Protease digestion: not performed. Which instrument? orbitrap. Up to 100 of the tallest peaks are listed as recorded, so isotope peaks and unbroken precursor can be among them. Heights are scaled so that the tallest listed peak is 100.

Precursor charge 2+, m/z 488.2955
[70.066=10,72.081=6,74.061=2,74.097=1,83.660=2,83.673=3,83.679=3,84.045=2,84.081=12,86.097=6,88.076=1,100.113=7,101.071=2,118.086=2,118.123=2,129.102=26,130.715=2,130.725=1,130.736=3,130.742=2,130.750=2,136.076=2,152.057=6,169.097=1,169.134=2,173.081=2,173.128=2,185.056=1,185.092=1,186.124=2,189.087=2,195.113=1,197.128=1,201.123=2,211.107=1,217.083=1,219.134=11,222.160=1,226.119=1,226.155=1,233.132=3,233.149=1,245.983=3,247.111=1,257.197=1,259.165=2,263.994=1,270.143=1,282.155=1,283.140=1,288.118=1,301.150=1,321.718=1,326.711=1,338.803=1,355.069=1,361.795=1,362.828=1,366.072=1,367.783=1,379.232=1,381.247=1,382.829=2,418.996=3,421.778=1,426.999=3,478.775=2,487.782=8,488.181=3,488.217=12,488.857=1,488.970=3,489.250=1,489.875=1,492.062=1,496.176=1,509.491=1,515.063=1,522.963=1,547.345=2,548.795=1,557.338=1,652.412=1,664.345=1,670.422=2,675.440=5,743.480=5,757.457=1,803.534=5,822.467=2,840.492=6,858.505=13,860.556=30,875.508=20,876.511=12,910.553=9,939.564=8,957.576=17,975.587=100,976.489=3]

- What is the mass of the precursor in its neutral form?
  Mass (neutral) 974.576 Da, computed as (m/z − 1.00728) × 2.

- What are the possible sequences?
  DGKKKISTV, 99%

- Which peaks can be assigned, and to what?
  y1 118.086, y2 219.134, y5 547.345, y6 675.440, y7 803.534, y8 860.556, b3 301.150, b5 557.338, b6 670.422, b7 757.457, b7++ 379.232, b8 858.505, y2-H2O 201.123, y8-H2O++ 421.778, b3-H2O 283.140, b6-H2O 652.412, b6-H2O++ 326.711, b8-H2O 840.492, precursor 975.587, immonium V 72.081, immonium T 74.061, immonium K-NH3 84.081, immonium L/I 86.097

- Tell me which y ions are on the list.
  y1, y2, y5, y6, y7 and y8.

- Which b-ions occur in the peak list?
  b3, b5, b6, b7 and b8.

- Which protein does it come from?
  Signal recognition particle 14 kDa protein (SRP14, P37108), residues 62 to 70.

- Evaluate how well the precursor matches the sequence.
  Calculated m/z: 488.2953; error: +0.4 ppm.